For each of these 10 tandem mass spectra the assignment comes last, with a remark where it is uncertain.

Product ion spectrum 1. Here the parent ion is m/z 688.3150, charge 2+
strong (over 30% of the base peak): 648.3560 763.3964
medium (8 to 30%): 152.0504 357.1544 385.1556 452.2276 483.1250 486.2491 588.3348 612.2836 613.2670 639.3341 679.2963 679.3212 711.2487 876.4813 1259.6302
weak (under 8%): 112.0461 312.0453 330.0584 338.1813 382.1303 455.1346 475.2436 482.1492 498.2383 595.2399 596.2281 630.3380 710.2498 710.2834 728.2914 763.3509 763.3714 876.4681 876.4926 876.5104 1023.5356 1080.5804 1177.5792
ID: QS[+79.9663]GFLDPVNYR
Est. probability: 99%
PTMs: phosphorylation on S2 | Theoretical neutral mass: 1374.5969 Da | Precursor error: +13.5 ppm | Precursor neutral mass: 1374.615 Da
Assigned peaks:
338.18  y_2
452.23  y_3
648.36  y_5
763.37  y_6
876.47  y_7
1023.54  y_8
482.15  b_4-H2O
483.13  b_4-NH3
595.24  b_5-H2O
710.25  b_6-H2O
711.25  b_6-NH3
639.33  precursor-H3PO4²⁺
679.30  precursor-H2O²⁺

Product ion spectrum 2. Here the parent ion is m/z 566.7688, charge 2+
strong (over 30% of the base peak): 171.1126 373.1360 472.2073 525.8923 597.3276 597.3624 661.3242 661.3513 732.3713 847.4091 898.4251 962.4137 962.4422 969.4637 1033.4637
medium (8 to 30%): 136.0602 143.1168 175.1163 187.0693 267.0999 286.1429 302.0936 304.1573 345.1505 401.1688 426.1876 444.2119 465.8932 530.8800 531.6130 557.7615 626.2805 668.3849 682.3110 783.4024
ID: VADDAPLM[+15.9949]ER
Est. probability: 99%
PTMs: oxidation on M8 | Theoretical neutral mass: 1131.5230 Da | Precursor error: +0.0 ppm | Precursor neutral mass: 1131.523 Da
Assigned peaks:
175.12  y_1
304.16  y_2
661.32  y_5
732.37  y_6
847.41  y_7
962.41  y_8
1033.46  y_9
171.11  b_2
286.14  b_3
401.17  b_4
472.21  b_5
783.40  y_7-CH4SO
898.43  y_8-CH4SO
969.46  y_9-CH4SO
143.12  a_2
444.21  a_5
557.76  precursor-H2O²⁺
373.14  internal-ADDA

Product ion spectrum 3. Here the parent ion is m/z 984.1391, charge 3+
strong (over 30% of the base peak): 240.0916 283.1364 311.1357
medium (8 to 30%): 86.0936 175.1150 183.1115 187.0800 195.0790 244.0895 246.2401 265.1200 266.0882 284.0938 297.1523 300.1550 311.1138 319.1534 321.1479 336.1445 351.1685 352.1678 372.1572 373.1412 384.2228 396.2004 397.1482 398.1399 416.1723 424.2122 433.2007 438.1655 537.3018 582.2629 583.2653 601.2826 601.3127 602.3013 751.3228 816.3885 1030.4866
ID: [-17.0265]-QQALINGEWLDANNGEAIDVTNPANGDK
Est. probability: 90%
PTMs: cyclisation to pyroglutamate on the N-terminus | Theoretical neutral mass: 2949.3741 Da | Precursor error: +7.3 ppm | Precursor neutral mass: 2949.395 Da
Assigned peaks:
433.20  y_4
601.28  y_6
816.39  y_8
1030.49  y_10
311.14  b_3
424.21  b_4
537.30  b_5
416.17  y_4-NH3
283.14  a_3
300.16  internal-LDA
86.09  immonium L/I

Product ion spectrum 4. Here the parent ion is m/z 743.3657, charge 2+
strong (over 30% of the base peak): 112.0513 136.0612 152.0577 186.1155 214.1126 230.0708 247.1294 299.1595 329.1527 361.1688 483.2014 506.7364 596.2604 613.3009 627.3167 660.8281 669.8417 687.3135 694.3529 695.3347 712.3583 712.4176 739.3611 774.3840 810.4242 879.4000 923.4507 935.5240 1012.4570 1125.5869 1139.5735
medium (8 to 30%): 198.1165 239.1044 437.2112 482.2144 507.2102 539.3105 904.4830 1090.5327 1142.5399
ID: QQQDLVNDALNVE
Est. probability: 90%
PTMs: none | Theoretical neutral mass: 1484.7107 Da | Precursor error: +4.1 ppm | Precursor neutral mass: 1484.717 Da
Assigned peaks:
247.13  y_2
361.17  y_3
613.30  b_5
712.36  b_6
1012.46  b_9
596.26  b_5-NH3
694.35  b_6-H2O
695.33  b_6-NH3

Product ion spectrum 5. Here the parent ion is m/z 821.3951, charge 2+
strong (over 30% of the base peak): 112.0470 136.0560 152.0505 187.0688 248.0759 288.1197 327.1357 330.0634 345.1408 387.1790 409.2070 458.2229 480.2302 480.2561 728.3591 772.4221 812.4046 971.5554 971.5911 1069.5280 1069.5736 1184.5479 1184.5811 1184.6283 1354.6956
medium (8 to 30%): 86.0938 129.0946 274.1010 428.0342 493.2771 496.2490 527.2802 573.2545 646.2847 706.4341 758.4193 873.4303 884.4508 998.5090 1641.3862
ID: DATGIDPVS[+79.9663]LIAFDK
Est. probability: 90%
PTMs: phosphorylation on S9 | Theoretical neutral mass: 1640.7699 Da | Precursor error: +3.5 ppm | Precursor neutral mass: 1640.776 Da
Assigned peaks:
409.21  y_3
1069.53  y_9
1184.55  y_10
728.36  y_13²⁺
187.07  b_2
288.12  b_3
345.14  b_4
458.22  b_5
573.25  b_6
971.56  y_9-H3PO4
327.14  b_4-H2O
86.09  immonium L/I

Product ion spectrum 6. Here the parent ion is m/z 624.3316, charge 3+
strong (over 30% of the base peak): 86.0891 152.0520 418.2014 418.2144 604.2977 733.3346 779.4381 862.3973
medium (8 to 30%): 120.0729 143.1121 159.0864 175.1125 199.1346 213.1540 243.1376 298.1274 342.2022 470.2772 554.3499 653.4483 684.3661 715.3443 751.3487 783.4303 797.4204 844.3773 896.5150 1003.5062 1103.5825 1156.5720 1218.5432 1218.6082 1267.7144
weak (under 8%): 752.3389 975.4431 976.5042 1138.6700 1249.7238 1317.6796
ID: LVLEVVDAGIEEWGADR
Est. probability: 90%
PTMs: none | Theoretical neutral mass: 1869.9472 Da | Precursor error: +13.7 ppm | Precursor neutral mass: 1869.973 Da
Assigned peaks:
418.20  y_4
733.33  y_6
975.44  y_8
1218.54  y_11
554.35  b_5
896.52  b_9
342.20  internal-VLE

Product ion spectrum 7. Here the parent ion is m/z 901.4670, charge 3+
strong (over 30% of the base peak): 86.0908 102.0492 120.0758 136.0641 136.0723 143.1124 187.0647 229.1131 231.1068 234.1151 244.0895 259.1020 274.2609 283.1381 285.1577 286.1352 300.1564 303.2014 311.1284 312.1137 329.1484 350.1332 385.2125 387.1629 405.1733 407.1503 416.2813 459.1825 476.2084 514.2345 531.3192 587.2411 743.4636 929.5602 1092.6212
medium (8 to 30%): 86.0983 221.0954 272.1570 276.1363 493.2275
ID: QAEFQILYGEGINFYGELVDLGVK
Est. probability: 90%
PTMs: none | Theoretical neutral mass: 2701.3639 Da | Precursor error: +5.6 ppm | Precursor neutral mass: 2701.379 Da
Assigned peaks:
303.20  y_3
416.28  y_4
531.32  y_5
743.46  y_7
329.15  b_3
476.21  b_4
312.11  b_3-NH3
459.18  b_4-NH3
587.24  b_5-NH3
244.09  internal-GEG
300.16  internal-EGI
350.13  internal-YGE
387.16  internal-EFQ-H2O
405.17  internal-EFQ
86.10  immonium L/I

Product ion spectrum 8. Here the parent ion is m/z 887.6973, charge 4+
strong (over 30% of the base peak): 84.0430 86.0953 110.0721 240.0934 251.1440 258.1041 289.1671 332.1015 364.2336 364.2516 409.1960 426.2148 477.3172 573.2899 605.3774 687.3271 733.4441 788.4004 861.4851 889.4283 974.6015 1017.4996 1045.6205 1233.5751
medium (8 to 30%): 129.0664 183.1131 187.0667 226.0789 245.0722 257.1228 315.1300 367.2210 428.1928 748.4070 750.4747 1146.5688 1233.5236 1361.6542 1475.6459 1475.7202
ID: ILHIQQQLAGEQVALSDEVNQSEQTTNFHNR
Est. probability: 90%
PTMs: none | Theoretical neutral mass: 3546.7451 Da | Precursor error: +4.2 ppm | Precursor neutral mass: 3546.760 Da
Assigned peaks:
289.17  y_2
426.21  y_3
573.29  y_4
687.33  y_5
889.43  y_7
1017.50  y_8
1233.58  y_10
1475.65  y_12
364.23  b_3
477.32  b_4
605.38  b_5
733.44  b_6
367.22  b_6²⁺
861.49  b_7
1045.62  b_9
409.20  y_3-NH3
129.07  internal-AG
257.12  internal-QQ
315.13  internal-GEQ
84.04  immonium E-H2O
86.10  immonium L/I
110.07  immonium H

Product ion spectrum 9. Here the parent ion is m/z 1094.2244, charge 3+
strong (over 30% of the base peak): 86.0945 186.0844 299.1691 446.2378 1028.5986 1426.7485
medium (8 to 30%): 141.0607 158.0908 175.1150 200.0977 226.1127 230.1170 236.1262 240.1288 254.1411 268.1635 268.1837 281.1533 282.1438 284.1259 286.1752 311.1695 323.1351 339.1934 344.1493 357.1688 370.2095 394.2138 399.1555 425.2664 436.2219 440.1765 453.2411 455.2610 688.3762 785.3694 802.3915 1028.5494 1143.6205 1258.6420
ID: NALATIAQAQEESLGDNKPADDLLNLEGVDR
Est. probability: 60%
Precursor neutral mass: 3279.651 Da
Assigned peaks:
446.24  y_4
802.39  y_7
1143.62  y_10
1258.64  y_11
186.08  b_2
299.17  b_3
370.21  b_4
785.37  y_7-NH3
282.14  b_3-NH3
453.24  b_5-H2O
158.09  a_2
284.13  internal-PAD
286.18  internal-LAT
399.16  internal-PADD
86.09  immonium L/I

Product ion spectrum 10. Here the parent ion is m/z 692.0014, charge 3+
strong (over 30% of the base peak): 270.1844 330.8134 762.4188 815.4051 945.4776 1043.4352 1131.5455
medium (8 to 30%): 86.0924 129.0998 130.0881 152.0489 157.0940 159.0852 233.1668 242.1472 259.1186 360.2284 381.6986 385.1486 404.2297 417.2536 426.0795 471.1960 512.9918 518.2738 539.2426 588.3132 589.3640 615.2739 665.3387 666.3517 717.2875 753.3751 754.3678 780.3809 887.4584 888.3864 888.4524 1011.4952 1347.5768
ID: GVLFLVDTWGGS[+79.9663]PFNAASR
Est. probability: 90%
PTMs: phosphorylation on S12 | Theoretical neutral mass: 2072.9721 Da | Precursor error: +5.0 ppm | Precursor neutral mass: 2072.982 Da
Assigned peaks:
404.23  y_4
518.27  y_5
665.34  y_6
381.70  y_7²⁺
1043.44  y_10
615.27  y_11²⁺
270.18  b_3
417.25  b_4
888.45  y_9-H3PO4
1131.55  y_11-H3PO4
780.38  y_15-H3PO4²⁺

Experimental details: Sample organism: Escherichia coli. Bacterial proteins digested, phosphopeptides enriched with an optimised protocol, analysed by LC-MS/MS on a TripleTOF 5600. The proteins were cleaved with trypsin. Data acquired on TripleTOF 5600.